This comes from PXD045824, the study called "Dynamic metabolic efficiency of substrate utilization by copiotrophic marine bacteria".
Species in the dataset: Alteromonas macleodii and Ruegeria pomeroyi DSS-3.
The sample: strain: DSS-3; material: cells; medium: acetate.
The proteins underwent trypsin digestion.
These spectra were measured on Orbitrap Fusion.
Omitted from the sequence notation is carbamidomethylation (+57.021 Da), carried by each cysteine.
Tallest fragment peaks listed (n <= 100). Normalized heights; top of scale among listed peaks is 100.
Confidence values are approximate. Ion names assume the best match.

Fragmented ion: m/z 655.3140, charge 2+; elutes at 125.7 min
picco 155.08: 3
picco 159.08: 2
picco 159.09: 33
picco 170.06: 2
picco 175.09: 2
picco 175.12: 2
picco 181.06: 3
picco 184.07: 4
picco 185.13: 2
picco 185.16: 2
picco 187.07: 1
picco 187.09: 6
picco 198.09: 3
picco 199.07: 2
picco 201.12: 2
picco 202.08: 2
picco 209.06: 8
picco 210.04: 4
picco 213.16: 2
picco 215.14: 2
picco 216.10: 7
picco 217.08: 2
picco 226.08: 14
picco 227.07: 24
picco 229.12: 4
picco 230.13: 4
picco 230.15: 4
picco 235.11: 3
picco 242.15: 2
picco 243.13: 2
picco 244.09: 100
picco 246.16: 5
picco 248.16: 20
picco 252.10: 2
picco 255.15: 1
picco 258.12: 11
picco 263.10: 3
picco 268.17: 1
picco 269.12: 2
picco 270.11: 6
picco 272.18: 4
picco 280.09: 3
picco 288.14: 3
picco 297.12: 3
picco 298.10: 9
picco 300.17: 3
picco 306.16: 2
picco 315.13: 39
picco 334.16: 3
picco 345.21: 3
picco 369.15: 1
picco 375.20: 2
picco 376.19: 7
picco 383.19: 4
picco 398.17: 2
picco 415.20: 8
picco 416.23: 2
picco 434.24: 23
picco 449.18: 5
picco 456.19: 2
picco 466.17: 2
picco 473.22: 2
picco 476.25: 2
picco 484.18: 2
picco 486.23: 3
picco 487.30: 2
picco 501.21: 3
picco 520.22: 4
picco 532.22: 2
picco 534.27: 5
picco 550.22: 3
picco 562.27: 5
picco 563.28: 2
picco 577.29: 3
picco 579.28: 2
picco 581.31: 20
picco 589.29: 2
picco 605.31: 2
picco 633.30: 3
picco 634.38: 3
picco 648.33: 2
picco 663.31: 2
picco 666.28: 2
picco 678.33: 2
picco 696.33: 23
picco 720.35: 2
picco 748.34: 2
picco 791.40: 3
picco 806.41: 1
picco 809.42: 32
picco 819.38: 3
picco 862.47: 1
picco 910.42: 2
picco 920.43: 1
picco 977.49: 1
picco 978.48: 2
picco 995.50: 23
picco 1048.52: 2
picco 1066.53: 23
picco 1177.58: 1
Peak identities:
y2 +TK 248.16
y3 +W 434.24
y4 +F 581.31
y5 +D 696.33
y6 +I 809.42
y7 +W 995.50
y8 +A 1066.53
b2 +DQ 244.09
b3 +A 315.13
b4 +W 501.21
y2-H2O 230.15
y3-H2O 416.23
y5-H2O 678.33
y7-H2O 977.49
y8-H2O 1048.52
y9-NH3 1177.58
y9-NH3^2 589.29
b2-H2O 226.08
b2-NH3 227.07
b3-H2O 297.12
b3-NH3 298.10
b4-NH3 484.18
a2 216.10
a4 473.22
ID-CO internal 201.12
ID internal 229.12
AW-CO internal 230.13
DF-CO internal 235.11
AW internal 258.12
DF internal 263.10
FW-CO internal 306.16
FW internal 334.16
IDF internal 376.19
WID internal 415.20
DFW internal 449.18
AWID internal 486.23
WIDF internal 562.27
immonium W 159.09
y7-H2O iso1 978.48
Interpretation: DQAWIDFWTK (confidence 99%)
Modified residues: none
Elemental formula: C63H84N14O17
Monoisotopic mass: 1308.6139 Da
Precursor mass error: -0.3 ppm
Backbone bonds with an ion: 7 of 9
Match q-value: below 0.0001
Protein match: BNR/Asp-box repeat domain protein (SPO2210, Q5LRB9)
Protein positions: 681-690
Species: Ruegeria pomeroyi
Stretches of unproven order: D1-Q2, T9-K10